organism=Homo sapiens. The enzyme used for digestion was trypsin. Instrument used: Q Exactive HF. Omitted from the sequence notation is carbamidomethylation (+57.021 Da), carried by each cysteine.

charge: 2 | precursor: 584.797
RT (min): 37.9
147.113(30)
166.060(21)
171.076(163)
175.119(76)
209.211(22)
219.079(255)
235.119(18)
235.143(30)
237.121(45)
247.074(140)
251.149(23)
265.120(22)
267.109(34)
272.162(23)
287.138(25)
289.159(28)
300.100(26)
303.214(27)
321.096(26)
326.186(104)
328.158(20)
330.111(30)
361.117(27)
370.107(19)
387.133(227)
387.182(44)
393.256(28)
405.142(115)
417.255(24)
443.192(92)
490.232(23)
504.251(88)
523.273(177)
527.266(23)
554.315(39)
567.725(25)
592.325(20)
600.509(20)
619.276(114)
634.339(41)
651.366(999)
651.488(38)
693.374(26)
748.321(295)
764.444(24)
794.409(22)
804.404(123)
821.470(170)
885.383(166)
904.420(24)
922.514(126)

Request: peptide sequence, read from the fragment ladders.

Neutral mass 1167.579 Da (precursor m/z 584.797, 2+).

Starting from water plus a proton (19.018), the y series reads from the C-terminus:
y1 147.113: +128.095 = K
y2 303.214: +156.101 = R
y3 417.255: +114.041 = N
y4 554.315: +137.060 = H
y5 651.366: +97.051 = P
y6 764.444: +113.078 = L/I
y7 821.470: +57.026 = G
y8 922.514: +101.044 = T
From the final y ion to the full peptide (MH+): 246.07 = possibly D + M (order not shown)

b series from the N-terminal end, starting value H+ (1.007):
b2 247.074: +246.067 = possibly D + M (order not shown)
b4 405.142: +158.068 = possibly A + S, or G + T (order not shown)

Putting the steps together: [246.067]TGLPHNRK. This is not a full sequence. Each L may be isoleucine.

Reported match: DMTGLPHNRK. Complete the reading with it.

246.067 = DM (calculated 246.067)
The whole peptide comes to 1167.582 Da, against 1167.579 measured.

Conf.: 0.99
Peak annotations:
| m/z | ion |
|---|---|
| 147.113 | y1 |
| 303.214 | y2 |
| 417.255 | y3 |
| 554.315 | y4 |
| 651.366 | y5 |
| 326.186 | y5^2 |
| 764.444 | y6 |
| 821.470 | y7 |
| 922.514 | y8 |
| 247.074 | b2 |
| 405.142 | b4 |
| 634.339 | y5-NH3 |
| 330.111 | b3-H2O |
| 387.133 | b4-H2O |
| 219.079 | a2 |
| 235.119 | internal-PH |